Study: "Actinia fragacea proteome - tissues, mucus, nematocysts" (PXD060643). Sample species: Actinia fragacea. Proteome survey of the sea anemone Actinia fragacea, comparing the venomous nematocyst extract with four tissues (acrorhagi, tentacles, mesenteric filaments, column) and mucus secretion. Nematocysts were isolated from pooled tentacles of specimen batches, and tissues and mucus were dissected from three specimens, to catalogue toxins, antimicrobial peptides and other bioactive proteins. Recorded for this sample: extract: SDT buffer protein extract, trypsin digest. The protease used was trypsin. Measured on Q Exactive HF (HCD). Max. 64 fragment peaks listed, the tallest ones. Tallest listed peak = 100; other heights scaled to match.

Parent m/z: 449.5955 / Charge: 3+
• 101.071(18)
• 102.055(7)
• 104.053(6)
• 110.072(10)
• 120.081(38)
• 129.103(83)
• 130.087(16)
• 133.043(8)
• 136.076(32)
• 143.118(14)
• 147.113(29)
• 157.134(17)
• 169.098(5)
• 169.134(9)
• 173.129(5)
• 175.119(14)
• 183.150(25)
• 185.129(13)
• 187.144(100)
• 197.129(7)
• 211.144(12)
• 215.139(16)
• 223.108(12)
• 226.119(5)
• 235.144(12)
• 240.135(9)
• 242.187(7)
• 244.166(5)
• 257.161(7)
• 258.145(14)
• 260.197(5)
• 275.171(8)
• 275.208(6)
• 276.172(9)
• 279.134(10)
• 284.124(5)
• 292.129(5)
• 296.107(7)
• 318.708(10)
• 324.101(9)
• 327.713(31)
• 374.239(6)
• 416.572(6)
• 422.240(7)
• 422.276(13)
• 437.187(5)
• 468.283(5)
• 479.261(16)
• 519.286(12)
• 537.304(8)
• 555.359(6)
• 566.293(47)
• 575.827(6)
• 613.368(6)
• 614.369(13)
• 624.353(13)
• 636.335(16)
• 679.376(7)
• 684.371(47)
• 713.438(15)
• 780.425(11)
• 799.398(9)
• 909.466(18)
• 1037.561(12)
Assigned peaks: 147.113 = y(1) +K, 275.171 = y(2) +Q, 422.240 = y(3) +F, 479.261 = y(4) +G, 240.135 = y(4)++, 566.293 = y(5) +S, 679.376 = y(6) +I, 780.425 = y(7) +T, 909.466 = y(8) +E, 1037.561 = y(9) +K, 519.286 = y(9)++, 575.827 = y(10)++ +L, 624.353 = y(11)++ +P, 416.572 = y(11)+++, 197.129 = b(2) +VP, 129.103 = y(1)-H2O, 130.087 = y(1)-NH3, 257.161 = y(2)-H2O, 258.145 = y(2)-NH3, 211.144 = b(4)-NH3++, 169.134 = a(2), 292.129 = int SGF, 468.283 = int PLKE, 101.071 = immonium Q, 102.055 = immonium E, 120.081 = immonium F
Proposed peptides:
1) VPLKETISGFQK, almost certain, 99%
PTMs: none; Molecular formula: C62H103N15O18; Theoretical neutral mass: 1345.7606 Da; Matched intensity: 44%; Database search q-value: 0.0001; Observed mass: 1345.765 Da